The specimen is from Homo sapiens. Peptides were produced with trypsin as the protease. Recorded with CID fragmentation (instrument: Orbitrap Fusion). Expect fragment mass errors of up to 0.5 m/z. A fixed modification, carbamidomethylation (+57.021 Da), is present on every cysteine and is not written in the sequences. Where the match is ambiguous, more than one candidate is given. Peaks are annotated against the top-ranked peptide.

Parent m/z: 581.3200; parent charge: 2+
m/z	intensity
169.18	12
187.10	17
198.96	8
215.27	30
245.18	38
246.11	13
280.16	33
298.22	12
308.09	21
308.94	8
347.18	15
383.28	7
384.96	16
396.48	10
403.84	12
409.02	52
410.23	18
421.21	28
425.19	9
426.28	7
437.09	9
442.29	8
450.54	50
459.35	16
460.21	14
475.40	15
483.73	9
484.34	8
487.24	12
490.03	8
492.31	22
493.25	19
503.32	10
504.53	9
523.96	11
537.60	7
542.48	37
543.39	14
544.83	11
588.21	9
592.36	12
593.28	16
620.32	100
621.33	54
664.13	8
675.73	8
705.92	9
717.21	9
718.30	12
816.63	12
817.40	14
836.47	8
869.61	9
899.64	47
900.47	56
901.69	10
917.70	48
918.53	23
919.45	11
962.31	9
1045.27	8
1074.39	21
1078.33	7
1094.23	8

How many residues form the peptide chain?
10 amino acid residues.

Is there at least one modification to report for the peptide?
No, none.

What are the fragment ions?
y2 +LL (245.18) | y5 +PVT (542.48) | b2 +CF (308.09) | b3 +L (421.21) | b4 +A (492.31) | b5 +Q (620.32) | b8-NH3 (900.47) | a2 (280.16) | a5 (592.36) | y5 isotope (543.39) | b5 isotope (621.33)

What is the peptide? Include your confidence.
CFLAQPVTLL (99%)

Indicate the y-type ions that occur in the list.
y2 and y5.

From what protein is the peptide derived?
Treacle protein (TCOF1, Q13428), residues 38 to 47.

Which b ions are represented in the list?
b2, b3, b4 and b5.

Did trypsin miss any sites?
None were missed.